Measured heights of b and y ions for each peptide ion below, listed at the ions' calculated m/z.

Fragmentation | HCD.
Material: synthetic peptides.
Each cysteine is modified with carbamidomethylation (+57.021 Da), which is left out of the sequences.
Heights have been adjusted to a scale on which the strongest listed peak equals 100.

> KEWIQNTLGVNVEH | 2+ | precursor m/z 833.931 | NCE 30
- mass=1538.7598, height=1.0 [y13+]
- mass=1511.7853, height=7.0 [b13+]
- mass=1409.7172, height=5.0 [y12+]
- mass=1382.7427, height=6.0 [b12+]
- mass=1283.6743, height=7.0 [b11+]
- mass=1223.6378, height=10.0 [y11+]
- mass=1169.6313, height=13.0 [b10+]
- mass=1110.5538, height=14.0 [y10+]
- mass=1070.5629, height=7.0 [b9+]
- mass=1013.5414, height=10.0 [b8+]
- mass=982.4952, height=18.0 [y9+]
- mass=900.4574, height=5.0 [b7+]
- mass=868.4523, height=13.0 [y8+]
- mass=799.4097, height=5.0 [b6+]
- mass=767.4046, height=14.0 [y7+]
- mass=705.3622, height=3.0 [y12++]
- mass=691.8750, height=5.0 [b12++]
- mass=685.3668, height=9.0 [b5+]
- mass=654.3206, height=31.0 [y6+]
- mass=642.3408, height=4.0 [b11++]
- mass=597.2991, height=7.0 [y5+]
- mass=585.3193, height=3.0 [b10++]
- mass=557.3082, height=18.0 [b4+]
- mass=555.7805, height=1.0 [y10++]
- mass=535.7851, height=2.0 [b9++]
- mass=498.2307, height=28.0 [y4+]
- mass=444.2242, height=16.0 [b3+]
- mass=384.1878, height=10.0 [y3+]
- mass=285.1194, height=32.0 [y2+]
- mass=258.1448, height=10.0 [b2+]
- mass=156.0768, height=100.0 [y1+]

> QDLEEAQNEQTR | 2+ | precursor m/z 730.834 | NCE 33
- mass=1332.6027, height=12.0 [y11+]
- mass=1217.5757, height=29.0 [y10+]
- mass=1104.4916, height=61.0 [y9+]
- mass=975.4490, height=90.0 [y8+]
- mass=846.4064, height=100.0 [y7+]
- mass=775.3693, height=50.0 [y6+]
- mass=686.2991, height=6.0 [b6+]
- mass=647.3107, height=46.0 [y5+]
- mass=615.2620, height=8.0 [b5+]
- mass=533.2678, height=13.0 [y4+]
- mass=486.2195, height=10.0 [b4+]
- mass=404.2252, height=17.0 [y3+]
- mass=357.1768, height=27.0 [b3+]
- mass=276.1666, height=17.0 [y2+]
- mass=244.0928, height=54.0 [b2+]
- mass=175.1190, height=20.0 [y1+]

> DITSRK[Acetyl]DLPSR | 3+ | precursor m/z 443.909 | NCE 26
- mass=858.4316, height=2.0 [b7+]
- mass=743.4046, height=1.0 [b6+]
- mass=587.3148, height=1.0 [y5+]
- mass=551.3042, height=100.0 [y9++]
- mass=500.7803, height=10.0 [y8++]
- mass=472.2878, height=6.0 [y4+]
- mass=359.2037, height=7.0 [y3+]
- mass=229.1183, height=5.0 [b2+]
- mass=175.1190, height=1.0 [y1+]

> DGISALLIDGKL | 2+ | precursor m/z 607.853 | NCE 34
- mass=1099.6721, height=3.0 [y11+]
- mass=1042.6506, height=3.0 [y10+]
- mass=929.5666, height=100.0 [y9+]
- mass=842.5346, height=38.0 [y8+]
- mass=783.4611, height=2.0 [b8+]
- mass=771.4974, height=47.0 [y7+]
- mass=670.3770, height=14.0 [b7+]
- mass=658.4134, height=61.0 [y6+]
- mass=557.2930, height=27.0 [b6+]
- mass=545.3293, height=63.0 [y5+]
- mass=444.2089, height=32.0 [b5+]
- mass=432.2453, height=90.0 [y4+]
- mass=386.2524, height=8.0 [y7++]
- mass=373.1718, height=16.0 [b4+]
- mass=317.2183, height=62.0 [y3+]
- mass=286.1397, height=33.0 [b3+]
- mass=260.1969, height=21.0 [y2+]
- mass=173.0557, height=21.0 [b2+]
- mass=132.1019, height=11.0 [y1+]

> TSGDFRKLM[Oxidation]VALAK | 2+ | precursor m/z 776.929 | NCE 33
- mass=1335.7090, height=17.4 [b12+]
- mass=1222.6249, height=21.7 [b11+]
- mass=1052.5193, height=17.4 [b9+]
- mass=905.4839, height=17.4 [b8+]
- mass=703.8766, height=23.9 [b13++]
- mass=668.3581, height=39.1 [b12++]
- mass=664.3049, height=15.2 [b6+]
- mass=611.8161, height=63.0 [b11++]
- mass=596.8654, height=65.2 [y10++]
- mass=576.2975, height=23.9 [b10++]
- mass=526.7633, height=26.1 [b9++]
- mass=501.3395, height=10.9 [y5+]
- mass=402.2711, height=37.0 [y4+]
- mass=361.1354, height=19.6 [b4+]
- mass=331.2340, height=54.3 [y3+]
- mass=218.1499, height=89.1 [y2+]
- mass=189.0870, height=26.1 [b2+]
- mass=147.1128, height=100.0 [y1+]

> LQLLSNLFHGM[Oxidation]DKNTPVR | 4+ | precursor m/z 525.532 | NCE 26
- mass=1033.5095, height=2.0 [y9+]
- mass=872.9436, height=17.0 [y15++]
- mass=816.4016, height=78.0 [y14++]
- mass=772.8856, height=12.0 [y13++]
- mass=715.8641, height=8.0 [y12++]
- mass=662.6790, height=8.0 [y17+++]
- mass=659.3221, height=20.0 [y11++]
- mass=619.9929, height=100.0 [y16+++]
- mass=585.7878, height=14.0 [y10++]
- mass=582.2982, height=47.0 [y15+++]
- mass=576.9628, height=3.0 [b15+++]
- mass=544.6035, height=31.0 [y14+++]
- mass=517.2584, height=12.0 [y9++]
- mass=515.5928, height=6.0 [y13+++]
- mass=488.7477, height=3.0 [y8++]
- mass=472.2878, height=3.0 [y4+]
- mass=390.8610, height=3.0 [y10+++]
- mass=371.2401, height=6.0 [y3+]
- mass=355.2340, height=9.0 [b3+]
- mass=242.1499, height=58.0 [b2+]
- mass=175.1190, height=2.0 [y1+]

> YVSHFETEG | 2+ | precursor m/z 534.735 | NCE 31
- mass=993.4312, height=9.1 [b8+]
- mass=905.4000, height=12.7 [y8+]
- mass=864.3887, height=94.5 [b7+]
- mass=806.3315, height=49.1 [y7+]
- mass=763.3409, height=100.0 [b6+]
- mass=634.2984, height=45.5 [b5+]
- mass=582.2406, height=5.5 [y5+]
- mass=497.2193, height=9.1 [b8++]
- mass=487.2299, height=25.5 [b4+]
- mass=432.6980, height=20.0 [b7++]
- mass=382.1741, height=20.0 [b6++]
- mass=360.1534, height=5.5 [y6++]
- mass=306.1296, height=21.8 [y3+]
- mass=263.1390, height=47.3 [b2+]
- mass=205.0819, height=21.8 [y2+]

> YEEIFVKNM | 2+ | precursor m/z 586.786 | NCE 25
- mass=1023.5146, height=13.0 [b8+]
- mass=1009.5023, height=15.0 [y8+]
- mass=909.4716, height=5.0 [b7+]
- mass=880.4597, height=87.0 [y7+]
- mass=781.3767, height=19.0 [b6+]
- mass=751.4171, height=40.0 [y6+]
- mass=682.3083, height=12.0 [b5+]
- mass=638.3331, height=83.0 [y5+]
- mass=535.2399, height=22.0 [b4+]
- mass=512.2609, height=6.0 [b8++]
- mass=505.2548, height=2.0 [y8++]
- mass=491.2646, height=29.0 [y4+]
- mass=440.7335, height=3.0 [y7++]
- mass=422.1558, height=73.0 [b3+]
- mass=392.1962, height=53.0 [y3+]
- mass=319.6702, height=2.0 [y5++]
- mass=293.1132, height=100.0 [b2+]
- mass=264.1013, height=20.0 [y2+]
- mass=150.0583, height=15.0 [y1+]

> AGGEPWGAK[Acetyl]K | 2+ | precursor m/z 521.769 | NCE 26
- mass=971.4945, height=3.0 [y9+]
- mass=914.4730, height=5.0 [y8+]
- mass=896.4261, height=3.0 [b9+]
- mass=857.4516, height=2.0 [y7+]
- mass=728.4090, height=100.0 [y6+]
- mass=726.3206, height=1.0 [b8+]
- mass=655.2834, height=1.0 [b7+]
- mass=631.3562, height=8.0 [y5+]
- mass=598.2620, height=3.0 [b6+]
- mass=486.2509, height=3.0 [y9++]
- mass=457.7402, height=1.0 [y8++]
- mass=445.2769, height=13.0 [y4+]
- mass=429.2294, height=1.0 [y7++]
- mass=412.1827, height=1.0 [b5+]
- mass=388.2554, height=2.0 [y3+]
- mass=364.7081, height=46.0 [y6++]
- mass=317.2183, height=4.0 [y2+]
- mass=315.1299, height=27.0 [b4+]
- mass=186.0873, height=11.0 [b3+]
- mass=147.1128, height=4.0 [y1+]
- mass=129.0659, height=4.0 [b2+]

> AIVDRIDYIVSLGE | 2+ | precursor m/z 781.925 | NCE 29
- mass=1358.7678, height=8.0 [b12+]
- mass=1245.6837, height=42.0 [b11+]
- mass=1158.6517, height=87.0 [b10+]
- mass=1059.5834, height=100.0 [b9+]
- mass=946.4993, height=88.0 [b8+]
- mass=783.4359, height=40.0 [b7+]
- mass=708.3983, height=3.0 [b13++]
- mass=668.4090, height=6.0 [b6+]
- mass=623.3455, height=14.0 [b11++]
- mass=617.3505, height=25.0 [y6+]
- mass=579.8295, height=10.0 [b10++]
- mass=555.3250, height=7.0 [b5+]
- mass=530.2953, height=28.0 [b9++]
- mass=504.2664, height=19.0 [y5+]
- mass=473.7533, height=23.0 [b8++]
- mass=405.1980, height=37.0 [y4+]
- mass=318.1660, height=38.0 [y3+]
- mass=284.1969, height=3.0 [b3+]
- mass=205.0819, height=86.0 [y2+]
- mass=185.1284, height=18.0 [b2+]
- mass=148.0604, height=26.0 [y1+]

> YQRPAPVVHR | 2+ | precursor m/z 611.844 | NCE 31
- mass=1048.5687, height=45.0 [b9+]
- mass=911.5098, height=21.0 [b8+]
- mass=812.4413, height=10.0 [b7+]
- mass=775.4573, height=100.0 [y7+]
- mass=607.3674, height=8.0 [y5+]
- mass=524.7880, height=12.0 [b9++]
- mass=466.2829, height=13.0 [y8++]
- mass=448.2303, height=37.0 [b3+]
- mass=292.1292, height=14.0 [b2+]
- mass=175.1190, height=63.0 [y1+]

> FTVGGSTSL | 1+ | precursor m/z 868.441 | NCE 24
- mass=737.3464, height=42.0 [b8+]
- mass=721.3727, height=7.0 [y8+]
- mass=650.3144, height=42.0 [b7+]
- mass=620.3250, height=92.0 [y7+]
- mass=549.2667, height=37.0 [b6+]
- mass=521.2566, height=100.0 [y6+]
- mass=464.2351, height=14.0 [y5+]
- mass=462.2347, height=21.0 [b5+]
- mass=407.2137, height=6.0 [y4+]
- mass=405.2133, height=9.0 [b4+]
- mass=348.1918, height=2.0 [b3+]
- mass=320.1816, height=8.0 [y3+]
- mass=249.1234, height=4.0 [b2+]
- mass=219.1339, height=5.0 [y2+]

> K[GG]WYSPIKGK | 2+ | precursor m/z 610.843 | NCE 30
- mass=1074.5731, height=6.0 [b8+]
- mass=1017.5516, height=11.0 [b7+]
- mass=978.5407, height=33.0 [y8+]
- mass=889.4567, height=18.0 [b6+]
- mass=792.4614, height=100.0 [y7+]
- mass=679.3198, height=19.0 [b4+]
- mass=629.3981, height=39.0 [y6+]
- mass=592.2878, height=27.0 [b3+]
- mass=542.3661, height=38.0 [y5+]
- mass=537.7902, height=2.0 [b8++]
- mass=445.3133, height=3.0 [y4+]
- mass=429.2245, height=29.0 [b2+]
- mass=332.2292, height=31.0 [y3+]
- mass=204.1343, height=47.0 [y2+]
- mass=147.1128, height=14.0 [y1+]